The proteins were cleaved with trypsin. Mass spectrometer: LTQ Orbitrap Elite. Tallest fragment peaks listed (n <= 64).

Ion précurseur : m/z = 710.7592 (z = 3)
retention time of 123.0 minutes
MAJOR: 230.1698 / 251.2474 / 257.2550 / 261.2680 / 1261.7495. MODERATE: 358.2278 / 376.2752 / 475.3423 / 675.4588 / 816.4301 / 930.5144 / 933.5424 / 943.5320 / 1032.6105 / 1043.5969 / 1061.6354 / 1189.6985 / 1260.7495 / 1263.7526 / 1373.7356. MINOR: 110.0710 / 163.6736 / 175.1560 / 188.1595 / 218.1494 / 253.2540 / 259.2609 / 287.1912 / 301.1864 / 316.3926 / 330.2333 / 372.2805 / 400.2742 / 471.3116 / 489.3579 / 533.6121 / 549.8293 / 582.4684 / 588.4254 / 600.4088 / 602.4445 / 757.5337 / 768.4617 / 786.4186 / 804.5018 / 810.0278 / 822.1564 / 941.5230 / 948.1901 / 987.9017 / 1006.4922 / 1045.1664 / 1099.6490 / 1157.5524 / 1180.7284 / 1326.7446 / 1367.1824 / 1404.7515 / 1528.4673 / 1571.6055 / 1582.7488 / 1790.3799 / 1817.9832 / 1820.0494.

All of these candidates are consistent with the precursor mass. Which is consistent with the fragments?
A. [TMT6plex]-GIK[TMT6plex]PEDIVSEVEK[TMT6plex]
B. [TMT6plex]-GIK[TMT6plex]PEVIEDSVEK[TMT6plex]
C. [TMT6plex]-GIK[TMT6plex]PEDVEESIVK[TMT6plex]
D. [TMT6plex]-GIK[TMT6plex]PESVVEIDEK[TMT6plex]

[TMT6plex]-GIK[TMT6plex]PEDVEESIVK[TMT6plex], candidate C. Matched fragment ions of the b and y series: 7 for A, 5 for B, 12 for C and 5 for D.

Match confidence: high
Fragment ions: 376.2752 -> y1, 475.3423 -> y2, 588.4254 -> y3, 675.4588 -> y4, 804.5018 -> y5, 933.5424 -> y6, 1032.6105 -> y7, 1373.7356 -> y10, 287.1912 -> b1, 400.2742 -> b2, 757.5337 -> b3, 549.8293 -> b6²⁺, 372.2805 -> a2, 230.1698 -> cleaved tag